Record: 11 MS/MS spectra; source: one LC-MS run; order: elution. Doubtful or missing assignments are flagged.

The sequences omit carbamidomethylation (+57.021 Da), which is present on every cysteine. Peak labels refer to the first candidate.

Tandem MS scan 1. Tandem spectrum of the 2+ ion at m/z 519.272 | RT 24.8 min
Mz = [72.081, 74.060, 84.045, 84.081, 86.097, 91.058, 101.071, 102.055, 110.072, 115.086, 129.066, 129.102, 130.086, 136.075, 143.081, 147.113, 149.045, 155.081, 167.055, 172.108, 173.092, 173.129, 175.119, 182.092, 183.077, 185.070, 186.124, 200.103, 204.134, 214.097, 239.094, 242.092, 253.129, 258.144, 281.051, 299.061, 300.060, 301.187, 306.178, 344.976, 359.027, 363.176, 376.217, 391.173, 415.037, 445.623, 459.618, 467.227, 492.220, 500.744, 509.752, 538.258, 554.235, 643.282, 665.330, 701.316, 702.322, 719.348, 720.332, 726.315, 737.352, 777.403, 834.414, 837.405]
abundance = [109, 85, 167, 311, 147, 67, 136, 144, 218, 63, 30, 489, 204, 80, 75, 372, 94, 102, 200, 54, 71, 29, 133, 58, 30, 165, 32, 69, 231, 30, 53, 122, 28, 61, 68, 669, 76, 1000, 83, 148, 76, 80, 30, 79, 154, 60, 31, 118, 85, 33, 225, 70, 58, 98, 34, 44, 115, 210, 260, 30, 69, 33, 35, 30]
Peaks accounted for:
y1 +K 147.113
y2 +G 204.134
y3 +P 301.187
b2 +QA 200.103
b7 737.352
b8 +P 834.414
y1-H2O 129.102
y1-NH3 130.086
y2-H2O 186.124
b2-H2O 182.092
b2-NH3 183.077
b3-H2O 253.129
b4-NH3 391.173
b5-NH3 492.220
b7-H2O 719.348
b7-NH3 720.332
a1 101.071
a2 172.108
int(HTLD) 467.227
imm. T 74.060
imm. Q-NH3 84.045
imm. K-NH3 84.081
imm. L/I 86.097
imm. H 110.072
Plausible peptides:
* QAAHTLDPGK [90%]
Modifications: none
Molecular formula: C44H72N14O15
Monoisotopic mass: 1036.5302 Da
Bonds covered: 4 of 9
Order not shown by the fragments: Q1-A2, A3-D7

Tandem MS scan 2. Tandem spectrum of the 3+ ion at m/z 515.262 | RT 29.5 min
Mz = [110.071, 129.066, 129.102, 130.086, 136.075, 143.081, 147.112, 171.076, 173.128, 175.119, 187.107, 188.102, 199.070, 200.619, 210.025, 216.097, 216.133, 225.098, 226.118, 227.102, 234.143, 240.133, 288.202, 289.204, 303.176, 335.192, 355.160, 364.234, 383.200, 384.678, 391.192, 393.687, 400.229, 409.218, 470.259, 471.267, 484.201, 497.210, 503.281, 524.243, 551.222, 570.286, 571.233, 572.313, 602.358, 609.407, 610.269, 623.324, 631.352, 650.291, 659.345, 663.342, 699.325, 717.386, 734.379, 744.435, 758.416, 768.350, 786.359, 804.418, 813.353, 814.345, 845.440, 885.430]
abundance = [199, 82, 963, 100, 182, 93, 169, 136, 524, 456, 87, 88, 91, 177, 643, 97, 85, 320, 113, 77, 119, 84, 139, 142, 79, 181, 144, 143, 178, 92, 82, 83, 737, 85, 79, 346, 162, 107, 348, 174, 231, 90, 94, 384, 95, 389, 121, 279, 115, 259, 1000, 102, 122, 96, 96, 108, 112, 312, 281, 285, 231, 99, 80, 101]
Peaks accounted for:
y1 +R 175.119
y2 +Q 303.176
y3 +P 400.229
y3++ 200.619
y4 +A 471.267
y5 +T 572.313
y6 +S 659.345
y7 +V 758.416
y8 +S 845.440
b2 +KS 216.133
b5 +PEQ 570.286
b6 +E 699.325
b7 +S 786.359
b7++ 393.687
b8 +V 885.430
y3-NH3 383.200
b7-H2O 768.350
b7-H2O++ 384.678
int(PEQ) 355.160
int(PEQE) 484.201
int(PEQES) 571.233
Plausible peptides:
* KSPEQESVSTAPQR [99%]
Modifications: none
Molecular formula: C63H106N20O25
Monoisotopic mass: 1542.7638 Da
Bonds covered: 10 of 13
Order not shown by the fragments: K1-S2, P3-Q5

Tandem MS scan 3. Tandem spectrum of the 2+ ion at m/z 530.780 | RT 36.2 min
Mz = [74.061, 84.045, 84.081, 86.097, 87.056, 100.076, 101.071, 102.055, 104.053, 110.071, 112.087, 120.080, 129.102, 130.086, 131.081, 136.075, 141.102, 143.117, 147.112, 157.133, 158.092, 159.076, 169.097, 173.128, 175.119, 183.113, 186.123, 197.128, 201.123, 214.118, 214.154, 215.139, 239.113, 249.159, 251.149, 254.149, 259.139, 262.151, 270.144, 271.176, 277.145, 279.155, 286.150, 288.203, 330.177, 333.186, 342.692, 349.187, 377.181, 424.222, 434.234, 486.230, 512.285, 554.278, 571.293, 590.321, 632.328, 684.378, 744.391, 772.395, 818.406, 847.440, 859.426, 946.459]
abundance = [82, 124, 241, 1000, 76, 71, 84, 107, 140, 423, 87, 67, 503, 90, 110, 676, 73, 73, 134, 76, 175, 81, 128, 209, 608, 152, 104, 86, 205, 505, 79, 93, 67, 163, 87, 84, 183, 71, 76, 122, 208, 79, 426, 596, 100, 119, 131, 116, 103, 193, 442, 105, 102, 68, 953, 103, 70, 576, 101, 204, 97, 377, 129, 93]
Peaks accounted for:
y1 +R 175.119
y3 +SA 333.186
y4 +T 434.234
y5 +H 571.293
y5++ 286.150
y6 +L 684.378
y6++ 342.692
y7 +Y 847.440
y7++ 424.222
b3 +GGV 214.118
b4 +Y 377.181
y1-NH3 158.092
y5-H2O++ 277.145
a2 87.056
a3 186.123
a4 349.187
int(SA-CO) 131.081
int(SA) 159.076
int(HT) 239.113
int(LH) 251.149
imm. T 74.061
imm. L/I 86.097
imm. H 110.071
imm. R-NH3 112.087
imm. Y 136.075
Plausible peptides:
* GGVYLHTSAR [99%]
Modifications: none
Molecular formula: C46H73N15O14
Monoisotopic mass: 1059.5461 Da
Bonds covered: 6 of 9
Order not shown by the fragments: G1-V3, S8-A9

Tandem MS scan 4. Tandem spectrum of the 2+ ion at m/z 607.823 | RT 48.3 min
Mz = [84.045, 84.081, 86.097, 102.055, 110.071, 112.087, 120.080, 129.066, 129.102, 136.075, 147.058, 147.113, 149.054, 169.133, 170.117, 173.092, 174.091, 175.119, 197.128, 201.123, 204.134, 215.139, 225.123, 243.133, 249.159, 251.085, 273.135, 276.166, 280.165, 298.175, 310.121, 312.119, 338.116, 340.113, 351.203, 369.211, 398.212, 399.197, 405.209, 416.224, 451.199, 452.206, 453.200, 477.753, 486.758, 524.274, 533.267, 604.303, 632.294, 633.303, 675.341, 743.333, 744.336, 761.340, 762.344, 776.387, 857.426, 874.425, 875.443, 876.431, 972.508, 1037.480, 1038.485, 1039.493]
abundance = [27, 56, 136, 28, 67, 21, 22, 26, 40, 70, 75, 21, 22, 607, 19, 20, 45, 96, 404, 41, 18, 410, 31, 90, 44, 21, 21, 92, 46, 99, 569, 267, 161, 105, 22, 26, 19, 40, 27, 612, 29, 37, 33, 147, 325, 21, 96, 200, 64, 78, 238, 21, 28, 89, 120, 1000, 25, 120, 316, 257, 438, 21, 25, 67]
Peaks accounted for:
y1 +R 175.119
y2 +T 276.166
y3 +E 405.209
y4 +Q 533.267
y5 +A 604.303
y6 +A 675.341
y7 +T 776.387
y9 +PV 972.508
y9++ 486.758
b2 +EI 243.133
y9-H2O++ 477.753
b2-H2O 225.123
a1 102.055
a2 215.139
int(PV-CO) 169.133
int(TA) 173.092
int(PV) 197.128
int(VT) 201.123
int(PVT-H2O) 280.165
int(PVT) 298.175
int(PVTA) 369.211
imm. E-H2O 84.045
imm. L/I 86.097
imm. R-NH3 112.087
Plausible peptides:
* EIPVTAAQETR [99%]
Modifications: none
Molecular formula: C51H87N15O19
Monoisotopic mass: 1213.6303 Da
Bonds covered: 8 of 10
Order not shown by the fragments: E1-I2, P3-V4

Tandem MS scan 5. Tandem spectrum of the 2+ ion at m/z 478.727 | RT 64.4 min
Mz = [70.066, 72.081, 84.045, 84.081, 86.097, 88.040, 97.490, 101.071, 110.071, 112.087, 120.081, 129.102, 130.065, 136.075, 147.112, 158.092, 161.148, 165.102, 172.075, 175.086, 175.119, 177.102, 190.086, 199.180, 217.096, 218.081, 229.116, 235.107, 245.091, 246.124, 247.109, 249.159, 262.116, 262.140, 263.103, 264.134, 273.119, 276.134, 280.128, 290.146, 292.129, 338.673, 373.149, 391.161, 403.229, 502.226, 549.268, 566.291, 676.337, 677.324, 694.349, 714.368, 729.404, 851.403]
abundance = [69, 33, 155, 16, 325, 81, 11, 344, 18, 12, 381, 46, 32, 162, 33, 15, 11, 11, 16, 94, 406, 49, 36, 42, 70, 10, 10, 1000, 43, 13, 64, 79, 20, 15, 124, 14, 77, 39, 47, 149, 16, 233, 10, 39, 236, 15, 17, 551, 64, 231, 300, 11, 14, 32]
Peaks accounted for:
y1 +R 175.119
y2 +D 290.146
y3 +I 403.229
y4 +Y 566.291
y5 +Q 694.349
b2 +DF 263.103
b3 +Q 391.161
y1-NH3 158.092
y2-NH3 273.119
y4-NH3 549.268
y5-H2O 676.337
y5-NH3 677.324
y5-H2O++ 338.673
b2-H2O 245.091
b3-H2O 373.149
a1 88.040
a2 235.107
int(ID) 229.116
int(QY-CO) 264.134
int(FQ) 276.134
int(QY) 292.129
imm. Q-NH3 84.045
imm. L/I 86.097
imm. Q 101.071
imm. R-NH3 112.087
imm. F 120.081
imm. Y 136.075
Plausible peptides:
* DFQYIDR [99%]
Modifications: none
Molecular formula: C43H61N11O14
Monoisotopic mass: 955.4399 Da
Bonds covered: 5 of 6
Order not shown by the fragments: D1-F2

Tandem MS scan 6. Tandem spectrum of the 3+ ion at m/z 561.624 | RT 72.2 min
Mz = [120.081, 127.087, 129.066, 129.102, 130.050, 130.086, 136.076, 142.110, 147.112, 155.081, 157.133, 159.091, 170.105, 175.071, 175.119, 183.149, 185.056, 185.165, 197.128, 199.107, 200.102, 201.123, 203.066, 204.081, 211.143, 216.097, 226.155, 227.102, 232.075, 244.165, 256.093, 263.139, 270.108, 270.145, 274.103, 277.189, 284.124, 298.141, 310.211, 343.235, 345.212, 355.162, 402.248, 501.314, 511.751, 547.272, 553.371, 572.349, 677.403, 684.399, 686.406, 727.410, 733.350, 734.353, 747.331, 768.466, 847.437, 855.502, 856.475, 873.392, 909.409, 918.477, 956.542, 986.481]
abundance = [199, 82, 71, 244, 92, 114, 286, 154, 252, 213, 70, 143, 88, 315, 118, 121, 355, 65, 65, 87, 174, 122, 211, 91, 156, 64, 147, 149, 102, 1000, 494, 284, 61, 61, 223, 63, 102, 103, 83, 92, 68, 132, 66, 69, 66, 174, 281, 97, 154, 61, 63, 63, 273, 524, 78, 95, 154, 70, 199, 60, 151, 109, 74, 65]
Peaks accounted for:
y1 +K 147.112
y2 +P 244.165
y3 +V 343.235
y5 +PL 553.371
y5++ 277.189
y7 +SQ 768.466
y8 +S 855.502
y9 +T 956.542
b2 +DS 203.066
y1-H2O 129.102
y1-NH3 130.086
y2-H2O 226.155
b2-H2O 185.056
b3-H2O 298.141
b4-H2O 355.162
a2 175.071
int(GPE) 284.124
int(PLV) 310.211
Plausible peptides:
* DSLGPEQTSSQPLVPK [99%]
Modifications: none
Molecular formula: C72H119N19O27
Monoisotopic mass: 1681.8523 Da
Bonds covered: 8 of 15
Order not shown by the fragments: D1-S2, L3-Q7, S10-Q11, P12-L13

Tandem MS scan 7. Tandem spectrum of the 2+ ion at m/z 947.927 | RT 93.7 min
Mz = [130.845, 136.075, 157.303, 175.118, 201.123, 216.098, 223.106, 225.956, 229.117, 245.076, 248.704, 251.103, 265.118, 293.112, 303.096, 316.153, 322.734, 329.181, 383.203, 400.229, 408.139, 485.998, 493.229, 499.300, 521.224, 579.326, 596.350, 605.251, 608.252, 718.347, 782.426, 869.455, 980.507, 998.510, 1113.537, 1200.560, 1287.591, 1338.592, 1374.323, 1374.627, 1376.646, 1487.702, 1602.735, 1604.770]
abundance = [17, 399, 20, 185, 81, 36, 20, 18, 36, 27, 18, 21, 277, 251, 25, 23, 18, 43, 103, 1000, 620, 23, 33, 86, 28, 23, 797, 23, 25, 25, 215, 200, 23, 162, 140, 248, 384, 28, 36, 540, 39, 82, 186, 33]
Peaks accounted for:
y1 +R 175.118
y3 +PQ 400.229
y4 +V 499.300
y5 +P 596.350
y6 +W 782.426
y7 +S 869.455
y8 +E 998.510
y9 +D 1113.537
y10 +S 1200.560
y11 +S 1287.591
y12 +S 1374.627
y13 +L 1487.702
y14 +D 1602.735
b2 +YE 293.112
b3 +D 408.139
b4 +L 521.224
b5 +S 608.252
y3-NH3 383.203
y5-NH3 579.326
a2 265.118
a4 493.229
int(LS) 201.123
int(DL) 229.117
int(ED) 245.076
imm. Y 136.075
Plausible peptides:
* YEDLSSSDESWPVPQR [99%]
Modifications: none
Molecular formula: C82H119N21O31
Monoisotopic mass: 1893.8381 Da
Bonds covered: 13 of 15
Order not shown by the fragments: Y1-E2, P14-Q15

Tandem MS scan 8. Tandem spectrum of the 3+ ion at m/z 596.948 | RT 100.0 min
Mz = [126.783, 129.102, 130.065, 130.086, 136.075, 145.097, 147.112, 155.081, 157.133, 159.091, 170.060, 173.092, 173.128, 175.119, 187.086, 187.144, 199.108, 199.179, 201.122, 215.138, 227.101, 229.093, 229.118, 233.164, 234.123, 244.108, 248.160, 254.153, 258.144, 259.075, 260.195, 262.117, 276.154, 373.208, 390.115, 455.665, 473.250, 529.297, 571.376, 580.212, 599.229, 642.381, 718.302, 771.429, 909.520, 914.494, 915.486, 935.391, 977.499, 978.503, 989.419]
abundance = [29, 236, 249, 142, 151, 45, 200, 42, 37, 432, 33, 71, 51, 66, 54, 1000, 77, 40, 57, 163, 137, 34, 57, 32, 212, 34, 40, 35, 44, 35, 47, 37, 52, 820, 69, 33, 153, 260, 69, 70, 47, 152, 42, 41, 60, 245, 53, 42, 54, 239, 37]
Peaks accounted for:
y1 +K 147.112
y2 +E 276.154
y3 +P 373.208
y5 +GV 529.297
y6 +L 642.381
y7 +E 771.429
b2 +AT 173.092
y1-H2O 129.102
y1-NH3 130.086
y2-H2O 258.144
b2-H2O 155.081
b3-H2O 254.153
b6-H2O 599.229
a2 145.097
imm. W 159.091
Plausible peptides:
* ATVDDDASGWELGVPEK [90%]
Modifications: none
Molecular formula: C77H117N19O30
Monoisotopic mass: 1787.8214 Da
Bonds covered: 7 of 16
Order not shown by the fragments: A1-T2, V3-W10, G13-V14

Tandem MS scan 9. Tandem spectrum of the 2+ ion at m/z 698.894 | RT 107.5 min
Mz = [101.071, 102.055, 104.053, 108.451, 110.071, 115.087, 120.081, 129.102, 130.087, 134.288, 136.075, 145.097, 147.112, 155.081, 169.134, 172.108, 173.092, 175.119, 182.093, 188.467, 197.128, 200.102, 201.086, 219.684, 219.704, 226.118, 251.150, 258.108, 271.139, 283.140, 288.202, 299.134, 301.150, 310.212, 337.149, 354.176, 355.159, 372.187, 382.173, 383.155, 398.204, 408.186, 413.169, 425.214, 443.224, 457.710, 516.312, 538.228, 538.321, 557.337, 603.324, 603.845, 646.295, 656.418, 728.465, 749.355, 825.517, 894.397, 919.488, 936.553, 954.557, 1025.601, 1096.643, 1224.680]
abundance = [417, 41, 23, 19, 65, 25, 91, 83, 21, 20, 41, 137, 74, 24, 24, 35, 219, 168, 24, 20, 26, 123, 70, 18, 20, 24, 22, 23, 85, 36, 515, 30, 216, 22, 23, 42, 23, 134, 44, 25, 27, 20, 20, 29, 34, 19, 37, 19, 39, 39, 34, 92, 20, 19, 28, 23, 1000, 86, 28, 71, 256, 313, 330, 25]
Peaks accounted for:
y1 +R 175.119
y2 +L 288.202
y4 +LD 516.312
y6 +VI 728.465
y7 +P 825.517
y8 +E 954.557
y9 +A 1025.601
y10 +A 1096.643
b2 +TA 173.092
b3 +Q 301.150
b4 +A 372.187
b5 +A 443.224
y8-H2O 936.553
y11-H2O++ 603.845
b2-H2O 155.081
b3-H2O 283.140
b4-H2O 354.176
b4-NH3 355.159
b5-H2O 425.214
a2 145.097
int(PV-CO) 169.134
int(AQ-CO) 172.108
int(PV) 197.128
int(AQ) 200.102
int(AE) 201.086
int(AQA) 271.139
int(PVI) 310.212
int(PVILD) 538.321
imm. Q 101.071
imm. E 102.055
Plausible peptides:
* TAQAAEPVILDLR [99%]
Modifications: none
Molecular formula: C61H105N17O20
Monoisotopic mass: 1395.7722 Da
Bonds covered: 9 of 12
Order not shown by the fragments: T1-A2, V8-I9, L10-D11

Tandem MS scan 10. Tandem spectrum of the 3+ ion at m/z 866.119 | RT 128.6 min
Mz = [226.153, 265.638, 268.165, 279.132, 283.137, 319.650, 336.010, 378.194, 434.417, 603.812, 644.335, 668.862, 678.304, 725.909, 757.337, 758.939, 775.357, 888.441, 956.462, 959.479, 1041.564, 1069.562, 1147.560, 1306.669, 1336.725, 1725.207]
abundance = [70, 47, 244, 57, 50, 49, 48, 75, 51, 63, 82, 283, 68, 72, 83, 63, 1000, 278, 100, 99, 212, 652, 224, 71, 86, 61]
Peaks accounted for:
y4 378.194
y7 +GQD 678.304
y8 +P 775.357
y9 +L 888.441
y10 +A 959.479
y12 +ST 1147.560
b6 644.335
b10 1069.562
b13 +PGL 1336.725
b13++ 668.862
b12-NH3++ 603.812
a10 1041.564
int(IPG) 268.165
int(PGQ) 283.137
Plausible peptides:
* TTDGLRPSQIPGLLSTALPGQDSGSK [90%]
Modifications: none
Molecular formula: C110H186N32O40
Monoisotopic mass: 2595.3504 Da
Bonds covered: 9 of 25
Order not shown by the fragments: T1-R6, P7-I10, P11-L13, S15-T16, G20-D22, S23-K26

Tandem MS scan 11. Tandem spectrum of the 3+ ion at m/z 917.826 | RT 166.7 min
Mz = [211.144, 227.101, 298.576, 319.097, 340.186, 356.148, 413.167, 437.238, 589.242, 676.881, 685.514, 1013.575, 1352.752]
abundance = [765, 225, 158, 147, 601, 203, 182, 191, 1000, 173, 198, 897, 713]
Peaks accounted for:
y6 589.242
b10 1013.575
b13 +PLE 1352.752
b13++ 676.881
int(PI) 211.144
int(EP) 227.101
int(PLE) 340.186
int(PEE) 356.148
int(PEEG) 413.167
int(PLEP) 437.238
Plausible peptides:
* THPVPIGTPIPLEPLVALLGM(ox)PEEGSA [60%]
* other [40%]

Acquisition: The sample derives from Mus musculus. The sample: strain: Pkd1 flox/flox; Pax8rtTA; TetOCre; material: primary kidney cell culture; extract: anti-Anks3 immunoprecipitate, 75 kDa gel band. The digestion used trypsin. MS used: Q Exactive Plus.